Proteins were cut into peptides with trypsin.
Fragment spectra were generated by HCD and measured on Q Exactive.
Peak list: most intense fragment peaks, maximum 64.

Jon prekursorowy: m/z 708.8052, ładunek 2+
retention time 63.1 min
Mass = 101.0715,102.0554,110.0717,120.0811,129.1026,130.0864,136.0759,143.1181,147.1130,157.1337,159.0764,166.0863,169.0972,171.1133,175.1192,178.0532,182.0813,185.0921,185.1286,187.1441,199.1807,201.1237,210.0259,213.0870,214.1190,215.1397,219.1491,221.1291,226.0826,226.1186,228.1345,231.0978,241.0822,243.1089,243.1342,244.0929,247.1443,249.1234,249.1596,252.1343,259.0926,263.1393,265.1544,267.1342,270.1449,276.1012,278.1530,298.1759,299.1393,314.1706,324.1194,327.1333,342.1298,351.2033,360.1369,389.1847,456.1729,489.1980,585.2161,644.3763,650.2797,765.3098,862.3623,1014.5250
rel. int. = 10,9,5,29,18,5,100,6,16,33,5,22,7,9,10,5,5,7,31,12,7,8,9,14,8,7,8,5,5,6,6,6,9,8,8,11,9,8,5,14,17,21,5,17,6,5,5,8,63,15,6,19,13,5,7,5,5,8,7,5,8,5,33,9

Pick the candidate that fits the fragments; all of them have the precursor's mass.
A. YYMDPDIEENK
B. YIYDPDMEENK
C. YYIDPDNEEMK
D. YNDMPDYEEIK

C, which is YYIDPDNEEMK.

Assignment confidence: 0.99
Interpreted peaks:
E immonium: 102.0554
y1-H2O: 129.1026
y1-NH3: 130.0864
Y immonium: 136.0759
y1: 147.1130
y2: 278.1530
a2: 299.1393
b2: 327.1333
y3-H2O: 389.1847
int. PDNE: 456.1729
y8++: 489.1980
int. PDNEE: 585.2161
y5: 650.2797
y6: 765.3098
y7: 862.3623